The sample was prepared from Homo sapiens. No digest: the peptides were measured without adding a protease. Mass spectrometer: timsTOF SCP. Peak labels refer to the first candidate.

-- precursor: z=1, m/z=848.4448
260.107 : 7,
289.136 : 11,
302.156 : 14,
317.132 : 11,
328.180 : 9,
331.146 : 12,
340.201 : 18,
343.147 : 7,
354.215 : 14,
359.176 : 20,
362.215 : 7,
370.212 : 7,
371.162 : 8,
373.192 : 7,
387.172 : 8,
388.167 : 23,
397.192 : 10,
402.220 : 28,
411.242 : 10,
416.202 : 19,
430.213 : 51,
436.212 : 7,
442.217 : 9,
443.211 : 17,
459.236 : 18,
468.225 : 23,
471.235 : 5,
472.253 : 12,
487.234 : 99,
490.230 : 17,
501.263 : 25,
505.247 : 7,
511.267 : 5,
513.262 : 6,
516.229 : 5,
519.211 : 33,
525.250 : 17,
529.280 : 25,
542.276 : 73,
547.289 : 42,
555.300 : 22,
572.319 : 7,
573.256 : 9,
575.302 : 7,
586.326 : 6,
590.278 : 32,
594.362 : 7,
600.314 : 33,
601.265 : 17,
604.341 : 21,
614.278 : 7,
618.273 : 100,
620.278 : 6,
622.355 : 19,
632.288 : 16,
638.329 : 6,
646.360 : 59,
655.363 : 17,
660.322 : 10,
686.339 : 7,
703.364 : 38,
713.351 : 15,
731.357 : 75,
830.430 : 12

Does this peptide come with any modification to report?
Nope.

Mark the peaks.
362.215 -> y3; 547.289 -> y6; 646.360 -> y7; 302.156 -> b3; 359.176 -> b4; 430.213 -> b5; 487.234 -> b6; 618.273 -> b7; 731.357 -> b8; 713.351 -> b8-H2O; 402.220 -> a5; 459.236 -> a6; 590.278 -> a7; 703.364 -> a8; 830.430 -> p-H2O; 260.107 -> int. AGM; 317.132 -> int. GAGM; 373.192 -> int. AGML

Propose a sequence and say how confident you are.
AMVGAGMLV, 0.99

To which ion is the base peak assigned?
mz=618.273; ion=b7; description=the first 7 residues (AMVGAGM), charge 1+

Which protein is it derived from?
Growth hormone-inducible transmembrane protein (GHITM, Q9H3K2), residues 169 to 177.

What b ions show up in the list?
b3, b4, b5, b6, b7 and b8.